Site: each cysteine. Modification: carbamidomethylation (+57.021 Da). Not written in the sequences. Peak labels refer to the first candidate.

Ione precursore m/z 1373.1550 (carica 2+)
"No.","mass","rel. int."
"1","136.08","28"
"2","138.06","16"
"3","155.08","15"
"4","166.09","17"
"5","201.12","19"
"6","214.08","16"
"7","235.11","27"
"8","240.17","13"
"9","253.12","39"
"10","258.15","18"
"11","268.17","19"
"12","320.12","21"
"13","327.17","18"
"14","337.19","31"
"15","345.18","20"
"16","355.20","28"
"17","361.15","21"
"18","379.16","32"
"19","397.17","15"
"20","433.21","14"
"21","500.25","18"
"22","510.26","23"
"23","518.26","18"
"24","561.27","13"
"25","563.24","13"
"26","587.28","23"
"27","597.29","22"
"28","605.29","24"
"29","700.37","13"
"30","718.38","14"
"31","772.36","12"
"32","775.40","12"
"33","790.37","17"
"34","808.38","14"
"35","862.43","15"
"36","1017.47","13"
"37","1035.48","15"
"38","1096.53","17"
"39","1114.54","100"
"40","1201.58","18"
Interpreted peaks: 136.08 immonium Y | 155.08 int. PG | 166.09 y1 | 201.12 int. LS | 235.11 y2-H2O | 253.12 y2 | 258.15 int. GLS | 268.17 int. PGL | 345.18 int. GLSS | 355.20 int. SPGL | 379.16 y4-H2O | 397.17 y4 | 510.26 y5 | 518.26 int. PGLSY | 563.24 b6-H2O | 597.29 y6 | 605.29 int. PGLSYS | 790.37 b9-H2O | 808.38 b9 | 1035.48 b12-H2O | 1096.53 y11-H2O | 1114.54 y11 | 1201.58 y12
Plausible peptides:
1) TTSGYAGGLSSAYGGLTSPGLSYSLGSSF 90%
Modifications: none
Elemental formula: C121H181N29O44
Theoretical neutral mass: 2744.2817 Da
Share of listed intensity explained: 66%
Backbone bonds with an ion: 8 of 28
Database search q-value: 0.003
Protein match: Keratin, type II cytoskeletal 8 (KRT8, P05787)
Taxon: Homo sapiens
Observed mass: 2744.295 Da
Cleavage: one end was not made by the enzyme
Residues whose order the peaks leave open: T1-L9, S10-T17, P19-Y23, G26-S27

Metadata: This one is from Homo sapiens. Digestion of the proteins employed trypsin. Fragmentation: HCD; instrument: Q Exactive Plus.